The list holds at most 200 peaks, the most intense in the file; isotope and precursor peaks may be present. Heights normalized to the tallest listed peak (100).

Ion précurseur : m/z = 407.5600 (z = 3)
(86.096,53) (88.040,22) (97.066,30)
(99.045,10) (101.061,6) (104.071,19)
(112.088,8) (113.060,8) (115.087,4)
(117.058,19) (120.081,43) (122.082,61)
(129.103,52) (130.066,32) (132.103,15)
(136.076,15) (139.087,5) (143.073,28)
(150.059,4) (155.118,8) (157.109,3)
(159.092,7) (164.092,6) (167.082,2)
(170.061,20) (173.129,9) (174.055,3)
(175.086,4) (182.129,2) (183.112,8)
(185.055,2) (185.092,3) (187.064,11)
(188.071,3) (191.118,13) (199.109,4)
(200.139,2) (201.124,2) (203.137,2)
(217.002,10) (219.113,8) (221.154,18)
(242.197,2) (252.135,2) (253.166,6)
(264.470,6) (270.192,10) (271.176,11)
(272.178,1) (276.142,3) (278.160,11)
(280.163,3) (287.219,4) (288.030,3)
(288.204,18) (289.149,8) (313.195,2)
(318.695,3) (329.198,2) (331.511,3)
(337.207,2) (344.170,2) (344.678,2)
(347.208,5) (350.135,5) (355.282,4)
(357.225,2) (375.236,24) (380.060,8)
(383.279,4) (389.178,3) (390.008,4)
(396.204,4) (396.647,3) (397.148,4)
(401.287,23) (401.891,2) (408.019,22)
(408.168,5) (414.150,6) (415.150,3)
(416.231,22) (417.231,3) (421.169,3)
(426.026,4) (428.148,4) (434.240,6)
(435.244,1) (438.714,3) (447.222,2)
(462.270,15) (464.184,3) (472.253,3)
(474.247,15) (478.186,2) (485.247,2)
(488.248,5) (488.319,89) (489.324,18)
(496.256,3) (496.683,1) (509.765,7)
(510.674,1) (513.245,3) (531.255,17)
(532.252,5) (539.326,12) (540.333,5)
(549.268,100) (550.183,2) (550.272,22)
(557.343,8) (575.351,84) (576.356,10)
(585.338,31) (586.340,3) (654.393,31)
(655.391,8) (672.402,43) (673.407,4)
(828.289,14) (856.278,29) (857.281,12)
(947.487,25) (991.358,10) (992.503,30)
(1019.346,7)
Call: KAFSDPSSLRL
Probability: 99%
Runners-up: none
Modified residues: none | Chemical formula: C54H89N15O17 | Calculated monoisotopic mass: 1219.6561 Da | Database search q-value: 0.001 | From protein: Zinc finger protein 558 (ZNF558, Q96NG5) | Protein's organism: Homo sapiens | Observed mass: 1219.658 Da
Marked peaks:
  132.103 y1
  288.204 y2
  401.287 y3
  488.319 y4
  575.351 y5
  672.402 y6
  200.139 b2
  347.208 b3
  434.240 b4
  549.268 b5
  270.192 y2-H2O
  271.176 y2-NH3
  383.279 y3-H2O
  557.343 y5-H2O
  654.393 y6-H2O
  182.129 b2-H2O
  183.112 b2-NH3
  329.198 b3-H2O
  416.231 b4-H2O
  531.255 b5-H2O
  167.082 int. PS-H2O
  173.129 int. SL-CO
  185.092 int. PS
  191.118 int. AF-CO
  201.124 int. SL
  219.113 int. AF
  350.135 int. FSD
  357.225 int. SLR
  421.169 int. AFSD
  86.096 L/I immonium
  88.040 D immonium
  112.088 R-NH3 immonium
  120.081 F immonium
  272.178 y2-NH3 M+1
  417.231 b4-H2O M+1
  435.244 b4 M+1
  489.324 y4 M+1
  550.272 b5 M+1
  576.356 y5 M+1
  655.391 y6-H2O M+1
  673.407 y6 M+1

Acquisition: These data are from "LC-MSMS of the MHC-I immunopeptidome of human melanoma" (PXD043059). The sample was sourced from Homo sapiens. Recorded for this sample: extract: MHC class I immunoprecipitated peptides. The workflow contained no protease digestion step. These spectra were measured on orbitrap.